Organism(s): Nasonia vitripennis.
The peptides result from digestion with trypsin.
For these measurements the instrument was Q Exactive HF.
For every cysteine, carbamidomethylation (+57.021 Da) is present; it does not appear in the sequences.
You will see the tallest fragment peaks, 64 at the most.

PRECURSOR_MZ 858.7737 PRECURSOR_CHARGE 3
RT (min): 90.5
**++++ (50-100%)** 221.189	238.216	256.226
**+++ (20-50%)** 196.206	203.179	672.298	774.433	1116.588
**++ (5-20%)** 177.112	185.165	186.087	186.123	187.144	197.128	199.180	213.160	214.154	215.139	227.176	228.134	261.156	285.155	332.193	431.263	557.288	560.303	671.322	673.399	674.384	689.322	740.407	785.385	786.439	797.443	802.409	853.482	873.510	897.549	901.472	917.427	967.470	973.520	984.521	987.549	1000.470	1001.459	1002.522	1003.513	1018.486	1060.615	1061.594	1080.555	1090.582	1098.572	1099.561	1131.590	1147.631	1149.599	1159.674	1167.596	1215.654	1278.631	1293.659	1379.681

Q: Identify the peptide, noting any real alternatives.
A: {"QGFENLIDTLNNVENVTLEVANK": 0.99}

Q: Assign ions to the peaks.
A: [(1116.588, "y10"), (774.433, "y7"), (672.298, "b6-17"), (987.549, "y9"), (1099.561, "y10-17"), (332.193, "y3"), (560.303, "y5"), (785.385, "b7-17"), (673.399, "y6"), (261.156, "y2"), (802.409, "b7"), (689.322, "b6"), (873.510, "y8"), (285.155, "internal-VAN"), (1000.470, "b9-18"), (917.427, "b8"), (671.322, "b6-18"), (431.263, "y4"), (1215.654, "y11"), (1098.572, "y10-18"), (1001.459, "b9-17"), (186.087, "b2"), (1018.486, "b9")]
Another precursor seems to contribute: QIGEEIGKEIVTEFTDLFEHLK (3+), giving y7 901.472, y8 1002.522, y9 1149.599, y10 1278.631, y11 1379.681